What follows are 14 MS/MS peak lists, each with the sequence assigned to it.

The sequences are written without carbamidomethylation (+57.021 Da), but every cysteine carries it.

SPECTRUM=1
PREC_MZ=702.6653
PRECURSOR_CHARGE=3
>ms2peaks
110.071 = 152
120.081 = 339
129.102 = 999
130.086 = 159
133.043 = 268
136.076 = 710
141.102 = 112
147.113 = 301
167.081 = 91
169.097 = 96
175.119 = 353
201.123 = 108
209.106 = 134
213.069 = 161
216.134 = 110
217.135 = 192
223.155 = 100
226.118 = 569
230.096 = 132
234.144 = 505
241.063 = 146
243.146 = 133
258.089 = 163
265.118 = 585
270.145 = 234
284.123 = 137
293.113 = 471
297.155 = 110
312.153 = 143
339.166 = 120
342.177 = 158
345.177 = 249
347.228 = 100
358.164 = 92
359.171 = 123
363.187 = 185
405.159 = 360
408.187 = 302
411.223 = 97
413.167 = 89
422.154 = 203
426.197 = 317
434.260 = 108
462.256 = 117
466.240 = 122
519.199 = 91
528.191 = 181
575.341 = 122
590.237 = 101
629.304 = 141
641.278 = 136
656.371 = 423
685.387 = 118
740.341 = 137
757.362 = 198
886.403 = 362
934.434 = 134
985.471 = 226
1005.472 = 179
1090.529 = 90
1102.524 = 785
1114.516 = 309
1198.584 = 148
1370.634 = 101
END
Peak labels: imm. F = 120.081, y1-H2O = 129.102, y1-NH3 = 130.086, a1 = 133.043, y1 = 147.113, y2-H2O = 216.134, a2 = 230.096, y2 = 234.144, b2 = 258.089, PAD internal = 284.123, y3-H2O = 345.177, EDL internal = 358.164, PFN internal = 359.171, y3 = 363.187, b3 = 405.159, PADE internal = 413.167, y4 = 462.256, b4 = 519.199, PADED internal = 528.191, y5 = 575.341, b5 = 590.237, PADEDL internal = 641.278, y8 = 934.434, y9 = 1005.472, y10 = 1102.524
Proposed sequence: CPFNATANKPADEDLVESK
Certainty: 99%
Calculated mass: 2104.9735 Da

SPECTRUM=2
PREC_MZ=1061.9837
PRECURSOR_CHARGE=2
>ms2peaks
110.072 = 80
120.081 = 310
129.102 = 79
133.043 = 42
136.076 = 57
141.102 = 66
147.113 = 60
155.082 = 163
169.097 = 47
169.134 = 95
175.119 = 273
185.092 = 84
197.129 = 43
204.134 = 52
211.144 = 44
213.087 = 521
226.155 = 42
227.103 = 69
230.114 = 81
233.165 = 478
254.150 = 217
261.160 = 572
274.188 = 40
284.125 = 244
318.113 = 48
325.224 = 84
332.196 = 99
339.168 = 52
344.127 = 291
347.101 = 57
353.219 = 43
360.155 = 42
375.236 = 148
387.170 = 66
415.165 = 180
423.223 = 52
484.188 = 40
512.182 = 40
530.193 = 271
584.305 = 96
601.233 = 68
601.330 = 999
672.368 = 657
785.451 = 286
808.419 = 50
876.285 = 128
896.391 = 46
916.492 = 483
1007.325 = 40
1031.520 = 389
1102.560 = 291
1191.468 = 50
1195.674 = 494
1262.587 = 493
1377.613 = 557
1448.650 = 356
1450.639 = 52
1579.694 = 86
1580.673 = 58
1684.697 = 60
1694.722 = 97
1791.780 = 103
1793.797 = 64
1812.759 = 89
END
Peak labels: imm. F = 120.081, imm. C(cam) = 133.043, AP-CO internal = 141.102, AP internal = 169.097, y1 = 175.119, PD-CO internal = 185.092, PD internal = 213.087, PE internal = 227.103, a2 = 233.165, b2 = 261.160, y2 = 274.188, APD internal = 284.125, DMA internal = 318.113, b3 = 332.196, PDM internal = 344.127, ADC internal = 347.101, DML internal = 360.155, y3 = 375.236, APDM internal = 415.165, PDMAD internal = 530.193, y5-NH3 = 584.305, y5 = 601.330, y6 = 672.368, y7 = 785.451, y16 2+ = 896.391, y8 = 916.492, y9 = 1031.520, y10 = 1102.560, y11 = 1262.587, y12 = 1377.613, y13 = 1448.650, y14 = 1579.694, y14 isotope = 1580.673, y15 = 1694.722, y16 = 1791.780
Proposed sequence: FLAPDMADCADMLAPETVR
Certainty: 99%
Calculated mass: 2121.9533 Da

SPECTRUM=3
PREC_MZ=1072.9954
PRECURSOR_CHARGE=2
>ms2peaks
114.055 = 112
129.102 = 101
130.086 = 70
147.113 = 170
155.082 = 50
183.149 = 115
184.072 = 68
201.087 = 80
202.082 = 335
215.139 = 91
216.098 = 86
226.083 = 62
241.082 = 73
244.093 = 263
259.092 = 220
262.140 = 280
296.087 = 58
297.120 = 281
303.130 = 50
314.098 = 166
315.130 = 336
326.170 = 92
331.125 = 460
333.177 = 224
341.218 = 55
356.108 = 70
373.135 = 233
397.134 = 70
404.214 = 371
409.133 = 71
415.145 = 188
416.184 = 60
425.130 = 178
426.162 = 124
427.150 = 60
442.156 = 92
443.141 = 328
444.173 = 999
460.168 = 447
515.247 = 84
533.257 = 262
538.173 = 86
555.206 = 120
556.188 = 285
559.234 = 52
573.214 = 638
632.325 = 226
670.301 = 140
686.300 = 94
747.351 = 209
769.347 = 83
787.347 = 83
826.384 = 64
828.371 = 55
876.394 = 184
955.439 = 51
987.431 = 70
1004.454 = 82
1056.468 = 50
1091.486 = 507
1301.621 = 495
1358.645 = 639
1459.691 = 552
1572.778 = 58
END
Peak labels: b1 = 114.055, y1-H2O = 129.102, y1-NH3 = 130.086, y1 = 147.113, GP internal = 155.082, SN-H2O internal = 184.072, b2 = 201.087, SN internal = 202.082, IT internal = 215.139, SQ internal = 216.098, NE-H2O internal = 226.083, EE-H2O internal = 241.082, NE internal = 244.093, EE internal = 259.092, y2 = 262.140, b3-H2O = 297.120, b3 = 315.130, SNE internal = 331.125, y3 = 333.177, NEE internal = 373.135, y4 = 404.214, a4 = 416.184, b4-H2O = 426.162, b4-NH3 = 427.150, b4 = 444.173, SNEE internal = 460.168, y5-H2O = 515.247, y5 = 533.257, b5-H2O = 555.206, b5-NH3 = 556.188, b5 = 573.214, y6 = 632.325, PISQED internal = 670.301, b6 = 686.300, y7 = 747.351, b7 = 787.347, y8 = 876.394, y9-NH3 = 987.431, y9 = 1004.454, y10 = 1091.486, y12 = 1301.621, y13 = 1358.645, y14 = 1459.691, y15 = 1572.778
Proposed sequence: (+42.01)-ASNEEITGPISQEDVEAADK
Certainty: 99%
Calculated mass: 2143.9757 Da

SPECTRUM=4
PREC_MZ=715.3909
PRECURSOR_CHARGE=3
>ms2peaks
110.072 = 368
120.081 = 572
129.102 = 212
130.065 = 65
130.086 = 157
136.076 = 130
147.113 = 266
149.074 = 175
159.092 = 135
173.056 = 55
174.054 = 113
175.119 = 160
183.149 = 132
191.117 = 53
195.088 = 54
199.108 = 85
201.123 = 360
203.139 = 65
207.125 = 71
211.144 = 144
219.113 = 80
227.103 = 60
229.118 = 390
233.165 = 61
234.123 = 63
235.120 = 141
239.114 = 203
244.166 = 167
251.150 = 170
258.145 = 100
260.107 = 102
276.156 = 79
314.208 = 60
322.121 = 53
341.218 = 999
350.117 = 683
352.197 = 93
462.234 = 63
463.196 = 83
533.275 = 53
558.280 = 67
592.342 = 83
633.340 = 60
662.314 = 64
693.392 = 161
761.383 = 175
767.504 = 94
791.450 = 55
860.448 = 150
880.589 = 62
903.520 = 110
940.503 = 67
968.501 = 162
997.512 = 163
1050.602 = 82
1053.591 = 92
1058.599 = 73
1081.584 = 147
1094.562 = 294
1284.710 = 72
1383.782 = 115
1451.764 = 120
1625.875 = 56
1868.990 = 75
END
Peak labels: imm. H = 110.072, imm. F = 120.081, y1-H2O = 129.102, y2-NH3 2+ = 130.065, y1-NH3 = 130.086, y1 = 147.113, imm. W = 159.092, PI-CO internal = 183.149, TP internal = 199.108, a2 = 201.123, PH-CO internal = 207.125, PI internal = 211.144, b2 = 229.118, PH internal = 235.120, HT internal = 239.114, LH internal = 251.150, y2-H2O = 258.145, y2 = 276.156, a3 = 314.208, LHT internal = 352.197, y3 = 462.234, y4 = 533.275, b5 = 592.342, PHVVEA internal = 633.340, y5 = 662.314, b6 = 693.392, y6 = 761.383, y7 = 860.448, b8 = 903.520, y8 = 997.512, b9 = 1050.602, y9 = 1094.562, b11 = 1284.710, b12 = 1383.782, y12 = 1451.764, b16 = 1868.990
Proposed sequence: DLILHTPIFPHVVEAWEK
Certainty: 99%
Calculated mass: 2143.1466 Da

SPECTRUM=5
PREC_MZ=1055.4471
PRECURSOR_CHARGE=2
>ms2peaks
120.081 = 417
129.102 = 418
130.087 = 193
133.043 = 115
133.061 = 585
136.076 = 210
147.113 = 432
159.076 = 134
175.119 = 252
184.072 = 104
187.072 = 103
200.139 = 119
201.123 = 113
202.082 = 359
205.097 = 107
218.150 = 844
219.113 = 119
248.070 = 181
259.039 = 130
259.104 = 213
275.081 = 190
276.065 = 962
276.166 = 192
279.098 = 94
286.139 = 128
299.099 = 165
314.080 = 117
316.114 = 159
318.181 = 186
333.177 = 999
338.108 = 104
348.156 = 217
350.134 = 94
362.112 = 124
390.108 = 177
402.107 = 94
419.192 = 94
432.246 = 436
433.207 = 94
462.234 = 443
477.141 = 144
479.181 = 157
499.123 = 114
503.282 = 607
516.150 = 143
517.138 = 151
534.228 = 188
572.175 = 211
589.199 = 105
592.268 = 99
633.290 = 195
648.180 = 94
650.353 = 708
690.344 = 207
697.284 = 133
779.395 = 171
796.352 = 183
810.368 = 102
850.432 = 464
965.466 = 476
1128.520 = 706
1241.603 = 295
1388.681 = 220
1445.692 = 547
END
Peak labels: imm. F = 120.081, y1-H2O = 129.102, y1-NH3 = 130.087, imm. C(cam) = 133.043, imm. Y = 136.076, y1 = 147.113, DA-CO internal = 159.076, NS-H2O internal = 184.072, DA internal = 187.072, y2-H2O = 200.139, y2-NH3 = 201.123, NS internal = 202.082, GF internal = 205.097, y2 = 218.150, FA internal = 219.113, a2 = 248.070, NSG internal = 259.104, CN internal = 275.081, b2 = 276.065, YD internal = 279.098, AVD internal = 286.139, DAE internal = 316.114, GFL internal = 318.181, y3 = 333.177, AEF internal = 348.156, YDA internal = 350.134, a3 = 362.112, b3 = 390.108, AEFA internal = 419.192, y4 = 432.246, FAVD internal = 433.207, b4 = 477.141, YDAE internal = 479.181, y5 = 503.282, b5-H2O = 516.150, b5-NH3 = 517.138, b6-NH3 = 648.180, y6 = 650.353, y7 = 779.395, y8 = 850.432, y9 = 965.466, y10 = 1128.520, y11 = 1241.603, y12 = 1388.681, y13 = 1445.692
Proposed sequence: DCNSGMGFLYDAEFAVDAK
Certainty: 99%
Calculated mass: 2108.8819 Da

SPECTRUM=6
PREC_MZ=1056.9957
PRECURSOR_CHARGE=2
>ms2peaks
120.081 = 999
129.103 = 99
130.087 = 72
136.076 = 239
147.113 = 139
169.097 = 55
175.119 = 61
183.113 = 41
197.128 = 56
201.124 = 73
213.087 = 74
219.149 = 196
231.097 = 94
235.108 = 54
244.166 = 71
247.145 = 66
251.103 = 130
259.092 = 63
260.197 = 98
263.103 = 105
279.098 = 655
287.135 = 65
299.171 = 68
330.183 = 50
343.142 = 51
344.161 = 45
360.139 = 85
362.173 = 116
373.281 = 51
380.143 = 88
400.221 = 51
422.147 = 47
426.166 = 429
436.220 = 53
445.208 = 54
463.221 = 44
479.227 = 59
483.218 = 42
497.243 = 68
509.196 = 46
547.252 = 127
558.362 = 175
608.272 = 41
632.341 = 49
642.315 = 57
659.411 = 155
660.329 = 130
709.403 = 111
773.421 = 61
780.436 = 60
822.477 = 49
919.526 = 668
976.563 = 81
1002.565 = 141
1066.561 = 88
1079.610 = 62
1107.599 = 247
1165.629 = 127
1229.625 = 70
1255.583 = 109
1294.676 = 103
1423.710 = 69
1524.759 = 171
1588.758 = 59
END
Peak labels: imm. F = 120.081, y1-H2O = 129.103, y1-NH3 = 130.087, imm. Y = 136.076, y1 = 147.113, VT-H2O internal = 183.113, VT internal = 201.124, TE-H2O internal = 213.087, FV-CO internal = 219.149, TE internal = 231.097, DF-CO internal = 235.108, FV internal = 247.145, a2 = 251.103, EE internal = 259.092, y2 = 260.197, DF internal = 263.103, b2 = 279.098, TGQ internal = 287.135, GQL internal = 299.171, TEE internal = 360.139, DFV internal = 362.173, y3 = 373.281, TGQL internal = 400.221, b3 = 426.166, DFVT internal = 463.221, PYTGQ internal = 547.252, y5 = 558.362, b5-H2O = 608.272, y6 = 659.411, PYTGQL internal = 660.329, y7 = 822.477, y8 = 919.526, y9-CH4SO = 1002.565, y9 = 1066.561, y10-CH4SO = 1165.629, y10 = 1229.625, y11-CH4SO = 1294.676, y12-CH4SO = 1423.710, y13-CH4SO = 1524.759, y13 = 1588.758
Proposed sequence: YDFVTEEYM(+15.99)PYTGQLLK
Certainty: 99%
Calculated mass: 2111.9762 Da

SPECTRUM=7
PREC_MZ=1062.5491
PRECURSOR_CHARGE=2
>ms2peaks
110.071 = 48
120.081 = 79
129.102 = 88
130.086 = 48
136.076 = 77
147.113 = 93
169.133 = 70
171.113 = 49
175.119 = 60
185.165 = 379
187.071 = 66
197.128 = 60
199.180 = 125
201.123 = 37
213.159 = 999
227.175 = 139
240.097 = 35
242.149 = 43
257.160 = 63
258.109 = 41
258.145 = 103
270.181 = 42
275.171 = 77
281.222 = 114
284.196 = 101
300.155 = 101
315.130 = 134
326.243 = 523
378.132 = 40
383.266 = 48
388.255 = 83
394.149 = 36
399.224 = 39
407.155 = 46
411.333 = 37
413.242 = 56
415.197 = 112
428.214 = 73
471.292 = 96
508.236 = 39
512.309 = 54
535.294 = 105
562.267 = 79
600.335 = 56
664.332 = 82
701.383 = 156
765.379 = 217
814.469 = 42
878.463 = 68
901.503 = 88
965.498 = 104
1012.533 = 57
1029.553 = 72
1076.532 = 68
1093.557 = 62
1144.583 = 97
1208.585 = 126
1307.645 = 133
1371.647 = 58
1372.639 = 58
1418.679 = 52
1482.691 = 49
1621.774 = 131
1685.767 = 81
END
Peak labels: y1-H2O = 129.102, y1-NH3 = 130.086, imm. Y = 136.076, y1 = 147.113, LG internal = 171.113, a2 = 185.165, GE internal = 187.071, LL-CO internal = 199.180, SI internal = 201.123, b2 = 213.159, LL internal = 227.175, EQ-H2O internal = 240.097, LQ internal = 242.149, y2-H2O = 257.160, EQ internal = 258.109, y2-NH3 = 258.145, y2 = 275.171, LLG internal = 284.196, LGE internal = 300.155, GEQ internal = 315.130, b3 = 326.243, TEM(+15.99) internal = 378.132, VLLG internal = 383.266, y3 = 388.255, QYD internal = 407.155, LLGE internal = 413.242, LGEQ internal = 428.214, y4-CH4SO = 471.292, y4 = 535.294, y5-CH4SO = 600.335, y5 = 664.332, y6-CH4SO = 701.383, y6 = 765.379, y7-CH4SO = 814.469, y7 = 878.463, y8-CH4SO = 901.503, y8 = 965.498, y9-CH4SO = 1029.553, y9-NH3 = 1076.532, y9 = 1093.557, y10-CH4SO = 1144.583, y10 = 1208.585, y11-CH4SO = 1307.645, y11 = 1371.647, y11 isotope = 1372.639, y14-CH4SO = 1621.774, y14 = 1685.767
Proposed sequence: LVLLGEQYDQSITEM(+15.99)LQK
Certainty: 99%
Calculated mass: 2123.0820 Da

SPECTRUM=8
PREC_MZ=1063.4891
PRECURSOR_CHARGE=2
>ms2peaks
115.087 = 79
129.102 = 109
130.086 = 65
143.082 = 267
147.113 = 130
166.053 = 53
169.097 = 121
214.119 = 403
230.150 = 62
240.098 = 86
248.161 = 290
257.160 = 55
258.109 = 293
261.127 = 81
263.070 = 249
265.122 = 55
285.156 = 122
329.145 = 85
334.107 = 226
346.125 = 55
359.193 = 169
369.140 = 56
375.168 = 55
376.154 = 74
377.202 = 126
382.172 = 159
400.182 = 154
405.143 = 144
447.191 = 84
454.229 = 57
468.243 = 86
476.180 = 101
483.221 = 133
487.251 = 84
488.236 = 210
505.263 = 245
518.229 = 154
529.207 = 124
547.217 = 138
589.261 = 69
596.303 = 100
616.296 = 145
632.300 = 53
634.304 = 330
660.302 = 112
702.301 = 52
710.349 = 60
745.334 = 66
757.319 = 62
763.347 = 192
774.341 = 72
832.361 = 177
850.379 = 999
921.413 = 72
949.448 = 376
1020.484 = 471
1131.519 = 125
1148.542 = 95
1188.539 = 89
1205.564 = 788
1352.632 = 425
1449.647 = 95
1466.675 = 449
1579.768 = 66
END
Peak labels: a2 = 115.087, y1-H2O = 129.102, y1-NH3 = 130.086, b2 = 143.082, y1 = 147.113, b3 = 214.119, y2-H2O = 230.150, EQ-H2O internal = 240.098, y2 = 248.161, a4 = 257.160, EQ internal = 258.109, M(+15.99)L internal = 261.127, DM(+15.99) internal = 263.070, b4 = 285.156, AAAD internal = 329.145, ADM(+15.99) internal = 334.107, SEE internal = 346.125, y3-H2O = 359.193, M(+15.99)LN internal = 375.168, DM(+15.99)L internal = 376.154, y3 = 377.202, b5-H2O = 382.172, b5 = 400.182, AADM(+15.99) internal = 405.143, ADM(+15.99)L internal = 447.191, b6-CH4SO = 483.221, y4-H2O = 487.251, y4-NH3 = 488.236, y4 = 505.263, b6-H2O = 529.207, b6 = 547.217, b7-CH4SO = 596.303, y5-H2O = 616.296, a7 = 632.300, y5 = 634.304, b7 = 660.302, b8-CH4SO = 710.349, y6-H2O = 745.334, b8-NH3 = 757.319, y6 = 763.347, b8 = 774.341, y7-H2O = 832.361, y7 = 850.379, b9 = 921.413, y8 = 949.448, y9 = 1020.484, y10-NH3 = 1131.519, y10 = 1148.542, y11-NH3 = 1188.539, y11 = 1205.564, y12 = 1352.632, y13-NH3 = 1449.647, y13 = 1466.675, y14 = 1579.768
Proposed sequence: AAAADM(+15.99)LNFGQAVSEEQETK
Certainty: 99%
Calculated mass: 2124.9634 Da

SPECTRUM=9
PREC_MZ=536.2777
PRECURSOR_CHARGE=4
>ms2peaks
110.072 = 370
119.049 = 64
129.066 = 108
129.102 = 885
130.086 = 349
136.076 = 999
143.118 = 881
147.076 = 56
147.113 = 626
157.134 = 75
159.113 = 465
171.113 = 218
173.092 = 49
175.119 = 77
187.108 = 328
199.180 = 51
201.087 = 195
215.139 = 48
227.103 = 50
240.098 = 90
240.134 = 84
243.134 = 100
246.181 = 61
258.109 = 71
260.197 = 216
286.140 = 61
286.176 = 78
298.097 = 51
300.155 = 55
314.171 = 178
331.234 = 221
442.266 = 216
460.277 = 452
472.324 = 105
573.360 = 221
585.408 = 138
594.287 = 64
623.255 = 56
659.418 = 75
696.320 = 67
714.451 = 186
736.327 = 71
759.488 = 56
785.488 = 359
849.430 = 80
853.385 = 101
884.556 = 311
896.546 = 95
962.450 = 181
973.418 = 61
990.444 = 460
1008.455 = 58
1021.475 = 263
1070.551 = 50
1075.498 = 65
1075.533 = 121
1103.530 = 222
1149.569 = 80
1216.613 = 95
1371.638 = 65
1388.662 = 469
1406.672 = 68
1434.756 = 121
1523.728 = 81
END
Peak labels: imm. H = 110.072, y1-H2O = 129.102, y1-NH3 = 130.086, imm. Y = 136.076, LG-CO internal = 143.118, y1 = 147.113, LG internal = 171.113, EA-CO internal = 173.092, EA internal = 201.087, LE-CO internal = 215.139, PE internal = 227.103, b2-H2O = 240.098, LE internal = 243.134, b2 = 258.109, y2 = 260.197, LGD internal = 286.140, CH internal = 298.097, LEA internal = 314.171, y3 = 331.234, y4-H2O = 442.266, y4 = 460.277, y5 = 573.360, b5-H2O = 594.287, PEVCH internal = 623.255, b7-H2O = 853.385, b8-H2O = 990.444, b8 = 1008.455, b9-H2O = 1103.530, b10-H2O = 1216.613, b12-H2O = 1388.662, b12 = 1406.672
Proposed sequence: EQKPEVCHLLGDYLEAIK
Certainty: 90%
Calculated mass: 2141.0827 Da

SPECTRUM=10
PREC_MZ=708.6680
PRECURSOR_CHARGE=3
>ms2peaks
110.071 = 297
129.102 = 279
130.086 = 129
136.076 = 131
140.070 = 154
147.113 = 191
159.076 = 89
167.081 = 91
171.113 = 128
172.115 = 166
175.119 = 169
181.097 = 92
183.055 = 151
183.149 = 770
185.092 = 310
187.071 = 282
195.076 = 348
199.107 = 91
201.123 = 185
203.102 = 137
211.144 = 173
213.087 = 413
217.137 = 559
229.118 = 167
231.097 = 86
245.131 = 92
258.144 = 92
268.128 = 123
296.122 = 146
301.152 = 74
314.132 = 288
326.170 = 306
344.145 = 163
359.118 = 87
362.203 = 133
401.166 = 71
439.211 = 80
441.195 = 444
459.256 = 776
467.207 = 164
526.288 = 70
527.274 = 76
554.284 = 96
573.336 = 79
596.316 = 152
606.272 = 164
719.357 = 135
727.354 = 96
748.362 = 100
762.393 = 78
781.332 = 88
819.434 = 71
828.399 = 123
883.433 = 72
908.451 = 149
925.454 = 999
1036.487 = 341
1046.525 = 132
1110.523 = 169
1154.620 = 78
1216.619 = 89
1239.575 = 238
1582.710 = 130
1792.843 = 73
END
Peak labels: imm. H = 110.071, y1-H2O = 129.102, y1-NH3 = 130.086, y1 = 147.113, a2 = 203.102, b2-H2O = 213.087, b2 = 231.097, y2-NH3 = 258.144, b3-H2O = 314.132, PID internal = 326.170, IDD internal = 344.145, y3 = 362.203, DDLG internal = 401.166, PIDD internal = 441.195, y4 = 459.256, PTMH internal = 467.207, PIDDL internal = 554.284, y5 = 596.316, y6 = 727.354, y7 = 828.399, y8 = 925.454, y9-NH3 = 1036.487, y11 = 1239.575, y14 = 1582.710, y16 = 1792.843
Proposed sequence: ETTPIDDLGEQPTMHPSQK
Certainty: 99%
Calculated mass: 2122.9841 Da

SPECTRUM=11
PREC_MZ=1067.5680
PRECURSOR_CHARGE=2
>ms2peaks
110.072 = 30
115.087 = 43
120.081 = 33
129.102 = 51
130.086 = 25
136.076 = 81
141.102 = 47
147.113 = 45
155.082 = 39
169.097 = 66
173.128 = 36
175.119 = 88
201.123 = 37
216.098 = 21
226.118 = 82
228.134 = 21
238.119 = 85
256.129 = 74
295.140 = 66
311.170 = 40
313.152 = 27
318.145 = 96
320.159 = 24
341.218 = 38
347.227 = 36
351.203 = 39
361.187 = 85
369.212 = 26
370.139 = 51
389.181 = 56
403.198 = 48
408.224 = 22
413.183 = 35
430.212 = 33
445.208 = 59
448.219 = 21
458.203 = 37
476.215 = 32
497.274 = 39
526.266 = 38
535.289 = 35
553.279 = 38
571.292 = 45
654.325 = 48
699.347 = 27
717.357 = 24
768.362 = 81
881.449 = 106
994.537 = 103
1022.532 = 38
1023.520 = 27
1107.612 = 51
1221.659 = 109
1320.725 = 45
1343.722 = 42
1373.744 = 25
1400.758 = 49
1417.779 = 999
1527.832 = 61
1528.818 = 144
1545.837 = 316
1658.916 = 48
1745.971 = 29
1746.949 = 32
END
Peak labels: imm. Y = 136.076, PA-CO internal = 141.102, GP internal = 155.082, PA internal = 169.097, SI-CO internal = 173.128, y1 = 175.119, SI internal = 201.123, NT internal = 216.098, QP internal = 226.118, NL internal = 228.134, PAS-H2O internal = 238.119, PAS internal = 256.129, PVN internal = 311.170, GPAS internal = 313.152, b3 = 318.145, NLL internal = 341.218, a4 = 361.187, PASI internal = 369.212, b4 = 389.181, a5 = 448.219, b5-H2O = 458.203, b5 = 476.215, PASIQ internal = 497.274, y4 = 553.279, b6-H2O = 571.292, y5 = 654.325, b7-H2O = 699.347, b7 = 717.357, y6 = 768.362, y7 = 881.449, y8 = 994.537, y9 = 1107.612, y10 = 1221.659, y11 = 1320.725, y12-NH3 = 1400.758, y12 = 1417.779, y13-H2O = 1527.832, y13-NH3 = 1528.818, y13 = 1545.837, y14 = 1658.916, y15 = 1745.971, y15 isotope = 1746.949
Proposed sequence: YGPASIQPVNLLLNTNTYR
Certainty: 99%
Calculated mass: 2133.1219 Da

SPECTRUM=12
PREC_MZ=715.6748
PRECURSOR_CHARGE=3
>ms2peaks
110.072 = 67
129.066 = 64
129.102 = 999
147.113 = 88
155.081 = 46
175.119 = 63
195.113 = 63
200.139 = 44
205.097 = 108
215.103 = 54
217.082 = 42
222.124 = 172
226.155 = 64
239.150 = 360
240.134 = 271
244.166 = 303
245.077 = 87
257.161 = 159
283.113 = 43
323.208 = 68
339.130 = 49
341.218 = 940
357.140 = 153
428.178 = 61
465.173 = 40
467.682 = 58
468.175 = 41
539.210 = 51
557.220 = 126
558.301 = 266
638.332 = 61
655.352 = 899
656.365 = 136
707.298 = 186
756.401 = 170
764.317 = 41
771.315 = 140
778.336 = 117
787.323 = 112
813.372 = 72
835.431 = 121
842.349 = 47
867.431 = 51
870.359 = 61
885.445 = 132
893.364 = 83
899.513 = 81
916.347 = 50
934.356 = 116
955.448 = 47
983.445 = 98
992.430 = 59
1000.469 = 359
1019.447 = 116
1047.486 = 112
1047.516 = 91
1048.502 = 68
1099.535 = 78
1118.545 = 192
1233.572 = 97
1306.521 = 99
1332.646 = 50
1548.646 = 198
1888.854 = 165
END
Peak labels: imm. H = 110.072, y1-H2O = 129.102, y1 = 147.113, y2-H2O = 226.155, b2-H2O = 239.150, b2-NH3 = 240.134, y2 = 244.166, b2 = 257.161, y3-H2O = 323.208, y3 = 341.218, PGSD internal = 357.140, PGSDA internal = 428.178, PDHD internal = 465.173, PGSDAE internal = 557.220, PDHDLE internal = 707.298, b8 = 813.372, y7 = 835.431, y9 = 1047.516, y9 isotope = 1048.502, y10 = 1118.545, y11 = 1233.572, y12 = 1332.646, y18 = 1888.854
Proposed sequence: KQPGSDAEVDAPDHDLEPPK
Certainty: 90%
Calculated mass: 2144.0022 Da

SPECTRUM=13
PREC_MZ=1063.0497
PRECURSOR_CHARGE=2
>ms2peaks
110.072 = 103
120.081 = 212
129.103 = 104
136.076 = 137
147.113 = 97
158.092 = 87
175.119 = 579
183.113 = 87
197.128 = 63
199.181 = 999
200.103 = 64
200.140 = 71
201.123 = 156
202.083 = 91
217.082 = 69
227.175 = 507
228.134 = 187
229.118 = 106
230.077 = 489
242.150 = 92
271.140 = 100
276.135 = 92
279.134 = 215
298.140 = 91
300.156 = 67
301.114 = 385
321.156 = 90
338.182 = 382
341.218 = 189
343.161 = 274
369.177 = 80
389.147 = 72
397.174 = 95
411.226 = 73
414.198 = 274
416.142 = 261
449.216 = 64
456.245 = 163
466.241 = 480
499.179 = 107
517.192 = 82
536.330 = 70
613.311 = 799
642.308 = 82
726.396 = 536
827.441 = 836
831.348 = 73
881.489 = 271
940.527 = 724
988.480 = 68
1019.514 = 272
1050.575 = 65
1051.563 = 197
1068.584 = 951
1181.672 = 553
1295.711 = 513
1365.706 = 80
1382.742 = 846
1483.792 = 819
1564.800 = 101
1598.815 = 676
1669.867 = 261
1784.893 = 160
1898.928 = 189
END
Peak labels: imm. F = 120.081, imm. Y = 136.076, y1-NH3 = 158.092, y1 = 175.119, a2 = 199.181, IN-CO internal = 200.140, SN internal = 202.083, DT internal = 217.082, b2 = 227.175, IN internal = 228.134, ND internal = 230.077, LQ internal = 242.150, FQ internal = 276.135, NDA internal = 301.114, y2-NH3 = 321.156, y2 = 338.182, b3 = 341.218, IND internal = 343.161, INDA internal = 414.198, NDAD internal = 416.142, y3-NH3 = 449.216, b4 = 456.245, y3 = 466.241, y4 = 613.311, b6 = 642.308, y5 = 726.396, y6 = 827.441, y7 = 940.527, y8-H2O = 1050.575, y8-NH3 = 1051.563, y8 = 1068.584, y9 = 1181.672, y10 = 1295.711, y11-NH3 = 1365.706, y11 = 1382.742, y12 = 1483.792, y13 = 1598.815, y14 = 1669.867, y15 = 1784.893, y16 = 1898.928
Proposed sequence: IINDADTSNLQLTLFQYR
Certainty: 99%
Calculated mass: 2124.0851 Da

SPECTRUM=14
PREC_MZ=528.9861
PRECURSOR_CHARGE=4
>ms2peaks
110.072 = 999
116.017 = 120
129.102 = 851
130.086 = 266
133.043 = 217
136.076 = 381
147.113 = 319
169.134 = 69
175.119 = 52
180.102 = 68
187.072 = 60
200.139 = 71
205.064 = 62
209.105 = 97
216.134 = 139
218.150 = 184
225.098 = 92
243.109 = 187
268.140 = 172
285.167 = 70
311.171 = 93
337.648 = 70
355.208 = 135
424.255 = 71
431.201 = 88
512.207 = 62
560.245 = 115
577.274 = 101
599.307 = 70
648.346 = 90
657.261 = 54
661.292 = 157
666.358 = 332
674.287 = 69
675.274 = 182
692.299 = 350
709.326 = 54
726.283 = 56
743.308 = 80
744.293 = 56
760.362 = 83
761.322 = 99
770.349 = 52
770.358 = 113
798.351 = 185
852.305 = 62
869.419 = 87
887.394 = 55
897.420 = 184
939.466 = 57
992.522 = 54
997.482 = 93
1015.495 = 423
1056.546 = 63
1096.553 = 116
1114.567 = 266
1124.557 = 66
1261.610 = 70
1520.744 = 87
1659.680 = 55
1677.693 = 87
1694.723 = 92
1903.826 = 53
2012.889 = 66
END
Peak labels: imm. H = 110.072, y1-H2O = 129.102, y1-NH3 = 130.086, imm. C(cam) = 133.043, imm. Y = 136.076, y1 = 147.113, y2-H2O = 200.139, HA internal = 209.105, y2 = 218.150, b2-NH3 = 268.140, b2 = 285.167, b5-H2O 2+ = 337.648, y3 = 355.208, b3-NH3 = 431.201, b4-NH3 = 560.245, b4 = 577.274, b5-H2O = 674.287, b5-NH3 = 675.274, b5 = 692.299, y8-H2O = 997.482, y8 = 1015.495, y9-H2O = 1096.553, y9 = 1114.567, y10 = 1261.610, b13-CH4SO = 1694.723
Proposed sequence: QRYEDCM(+15.99)VYERPDHAK
Certainty: 99%
Calculated mass: 2111.9153 Da

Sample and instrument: The study covers Spodoptera frugiperda and Trichoplusia ni. The peptides result from digestion with trypsin. Fragment peaks have been charge-reduced to 1+ wherever their charge could be determined.